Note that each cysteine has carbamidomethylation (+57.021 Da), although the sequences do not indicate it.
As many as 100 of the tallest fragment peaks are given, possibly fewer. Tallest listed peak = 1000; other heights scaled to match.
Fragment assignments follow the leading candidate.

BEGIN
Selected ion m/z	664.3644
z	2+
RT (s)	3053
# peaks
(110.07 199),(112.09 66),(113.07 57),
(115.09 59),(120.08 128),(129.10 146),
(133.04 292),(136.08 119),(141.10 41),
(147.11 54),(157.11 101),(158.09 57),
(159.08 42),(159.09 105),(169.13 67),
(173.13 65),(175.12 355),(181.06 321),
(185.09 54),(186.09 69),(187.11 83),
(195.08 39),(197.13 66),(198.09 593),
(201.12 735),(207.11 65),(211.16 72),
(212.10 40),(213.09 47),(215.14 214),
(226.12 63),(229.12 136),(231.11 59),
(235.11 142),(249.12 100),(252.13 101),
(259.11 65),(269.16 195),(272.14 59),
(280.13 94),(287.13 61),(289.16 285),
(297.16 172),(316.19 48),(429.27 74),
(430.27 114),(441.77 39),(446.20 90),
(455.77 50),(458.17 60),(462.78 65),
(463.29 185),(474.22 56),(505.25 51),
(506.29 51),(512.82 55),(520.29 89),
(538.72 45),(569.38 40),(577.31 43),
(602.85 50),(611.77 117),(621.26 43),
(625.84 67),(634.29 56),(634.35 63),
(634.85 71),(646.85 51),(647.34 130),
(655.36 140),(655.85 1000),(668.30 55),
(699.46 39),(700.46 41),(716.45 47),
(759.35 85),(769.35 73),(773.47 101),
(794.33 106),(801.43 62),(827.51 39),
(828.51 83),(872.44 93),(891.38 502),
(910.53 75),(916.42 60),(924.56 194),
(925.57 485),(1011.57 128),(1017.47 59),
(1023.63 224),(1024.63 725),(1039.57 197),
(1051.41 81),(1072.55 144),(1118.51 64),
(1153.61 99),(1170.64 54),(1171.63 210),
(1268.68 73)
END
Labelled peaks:
175.12  y1 +R
289.16  y2 +N
759.35  y6
872.44  y7 +L
1072.55  y9 +SI
1171.63  y10 +V
569.38  b5
716.45  b6 +F
773.47  b7 +G
910.53  b8 +H
455.77  b8 2+
1039.57  b9 +E
520.29  b9 2+
1153.61  b10 +N
577.31  b10 2+
157.11  y1-H2O
158.09  y1-NH3
272.14  y2-NH3
1011.57  a9
655.36  precursor-H2O 2+
655.85  precursor-NH3 2+
110.07  H immonium
112.09  R-NH3 immonium
120.08  F immonium
Peptide: RVSILFGHENR (near certain)
Mods: none | Error: -1.1 ppm | Share of listed intensity explained: 29% | Cleavages seen: 9 of 10 | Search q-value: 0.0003 | Taxon: Bos taurus | Cleavage: one end was not made by the enzyme | Order not fixed by the main ion series: S3-I4

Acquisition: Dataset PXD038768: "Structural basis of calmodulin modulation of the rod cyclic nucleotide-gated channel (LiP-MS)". The sample was taken from Bos taurus. Limited proteolysis coupled to mass spectrometry (LiP-MS) was used to map structural changes in the rod cyclic nucleotide-gated channel when it binds calmodulin, directly in native bovine rod outer segment membranes. Membrane suspensions were incubated with increasing amounts of calmodulin (0-3 ug) and briefly digested with proteinase K (LiP), or mock-treated with water as trypsin-only controls, in quadruplicates. Sample details: material: rod outer segment membranes. Enzymatic digestion was performed using trypsin. Fragmentation was carried out by HCD, with Orbitrap Exploris 480 as the instrument.